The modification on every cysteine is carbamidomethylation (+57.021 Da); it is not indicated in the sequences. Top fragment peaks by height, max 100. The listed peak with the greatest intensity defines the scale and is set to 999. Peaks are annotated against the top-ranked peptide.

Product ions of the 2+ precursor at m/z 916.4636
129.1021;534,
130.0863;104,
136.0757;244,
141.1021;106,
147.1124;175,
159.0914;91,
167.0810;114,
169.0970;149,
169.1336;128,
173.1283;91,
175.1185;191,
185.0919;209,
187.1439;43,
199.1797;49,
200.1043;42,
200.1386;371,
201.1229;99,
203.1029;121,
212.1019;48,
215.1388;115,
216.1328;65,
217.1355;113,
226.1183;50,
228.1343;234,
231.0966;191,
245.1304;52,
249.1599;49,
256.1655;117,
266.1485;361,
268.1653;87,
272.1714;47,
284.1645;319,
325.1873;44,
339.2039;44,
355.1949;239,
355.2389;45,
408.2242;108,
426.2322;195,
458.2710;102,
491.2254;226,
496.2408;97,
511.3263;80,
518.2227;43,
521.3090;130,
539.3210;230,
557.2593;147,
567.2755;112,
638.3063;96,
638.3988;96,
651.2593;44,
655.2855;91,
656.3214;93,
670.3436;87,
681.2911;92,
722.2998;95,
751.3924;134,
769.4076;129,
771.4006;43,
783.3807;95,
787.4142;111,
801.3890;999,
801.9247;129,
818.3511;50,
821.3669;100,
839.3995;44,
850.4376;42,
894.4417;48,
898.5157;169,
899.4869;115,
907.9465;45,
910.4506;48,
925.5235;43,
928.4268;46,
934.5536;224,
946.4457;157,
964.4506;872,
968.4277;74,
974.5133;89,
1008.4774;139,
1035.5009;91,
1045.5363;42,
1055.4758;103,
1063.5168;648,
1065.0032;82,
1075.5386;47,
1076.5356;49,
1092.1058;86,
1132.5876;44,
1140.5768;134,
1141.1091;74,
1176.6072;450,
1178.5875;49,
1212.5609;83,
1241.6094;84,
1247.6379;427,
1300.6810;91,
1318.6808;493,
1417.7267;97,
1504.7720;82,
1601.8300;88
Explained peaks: y1 147.1124; y5 557.2593; y7 801.3890; y8 964.4506; y9 1063.5168; y10 1176.6072; y11 1247.6379; y12 1318.6808; y13 1417.7267; y14 1504.7720; y15 1601.8300; b2 231.0966; b7 656.3214; b8 769.4076; y1-18 129.1021; y1-17 130.0863; y7-18 783.3807; y8-18 946.4457; b5-18 496.2408; b6-18 567.2755; b7-18 638.3063; b8-18 751.3924; a2 203.1029; precursor-17^2 907.9465; internal PS-18 167.0810; internal PS 185.0919; internal AAL 256.1655; internal PSVA 355.1949; internal PSVAA 426.2322; internal PFTGD 518.2227; internal PSVAAL 539.3210; internal PFTGDH 655.2855; Imm-Y 136.0757
Best candidate: TEPSVAALVYPFTGDHK, probability 0.99
Mods: none; Elemental formula: C84H126N20O26; Monoisotopic mass: 1830.9152 Da; Intensity explained: 54%; Cleavages seen: 11 of 16; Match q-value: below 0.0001; Protein: ATP-citrate synthase (100119651, A0A7M7H182); Position in protein: 509-525; Protein's organism: Nasonia vitripennis; Order not fixed by the main ion series: T1-E2, P11-F12, T13-H16

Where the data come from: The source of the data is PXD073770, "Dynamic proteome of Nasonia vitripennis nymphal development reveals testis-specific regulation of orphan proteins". The sample derives from Nasonia vitripennis. Proteins were proteolysed with trypsin. Measured on Q Exactive HF.